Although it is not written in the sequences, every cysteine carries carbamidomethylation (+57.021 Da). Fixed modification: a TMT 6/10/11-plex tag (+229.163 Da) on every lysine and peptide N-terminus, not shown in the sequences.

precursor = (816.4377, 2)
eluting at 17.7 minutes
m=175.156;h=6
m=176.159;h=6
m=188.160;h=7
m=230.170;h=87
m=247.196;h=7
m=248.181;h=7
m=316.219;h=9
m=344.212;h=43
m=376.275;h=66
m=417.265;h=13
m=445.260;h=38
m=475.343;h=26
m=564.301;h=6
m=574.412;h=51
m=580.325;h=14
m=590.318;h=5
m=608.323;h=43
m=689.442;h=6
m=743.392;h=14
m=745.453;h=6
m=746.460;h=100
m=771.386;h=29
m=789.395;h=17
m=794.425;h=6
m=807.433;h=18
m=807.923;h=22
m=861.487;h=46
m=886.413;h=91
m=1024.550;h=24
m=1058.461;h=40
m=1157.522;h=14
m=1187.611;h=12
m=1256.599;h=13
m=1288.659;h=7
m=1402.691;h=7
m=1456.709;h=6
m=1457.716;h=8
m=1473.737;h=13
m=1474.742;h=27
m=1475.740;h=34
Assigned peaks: y1 = 376.28, y2 = 475.34, y3 = 574.41, y4 = 689.44, y5 = 746.46, y6 = 861.49, y7 = 1024.55, y8 = 1187.61, y9 = 1288.66, b1 = 344.21, b2 = 445.26, b3 = 608.32, b4 = 771.39, b5 = 886.41, b7 = 1058.46, b8 = 1157.52, b9 = 1256.60, b3-H2O = 590.32, a1 = 316.22, a2 = 417.27, a3 = 580.33, a4 = 743.39, p-H2O 2+ = 807.43, p-NH3 2+ = 807.92, whole tag = 230.17
Proposed sequence: NTYYN[Deamidated]GDVVK, probability 99%
Modified residues: deamidation on N5
Molecular formula: C68[13C]8H116N14[15N]2O23
Theoretical neutral mass: 1630.8608 Da
Share of listed intensity explained: 84%
Backbone bonds with an ion: 9 of 9
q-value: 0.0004
Source protein: Complement factor H (CFH, A0A8V0YEL1)
Order taken from the database: none

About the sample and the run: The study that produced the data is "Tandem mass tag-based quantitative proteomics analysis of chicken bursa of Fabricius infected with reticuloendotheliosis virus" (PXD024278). Organism: Gallus gallus. Experimental condition: strain: specific-pathogen-free chicken; material: bursa of Fabricius; fraction: 5. For digestion, trypsin was used. Fragmentation was carried out by HCD, with Q Exactive Plus as the instrument.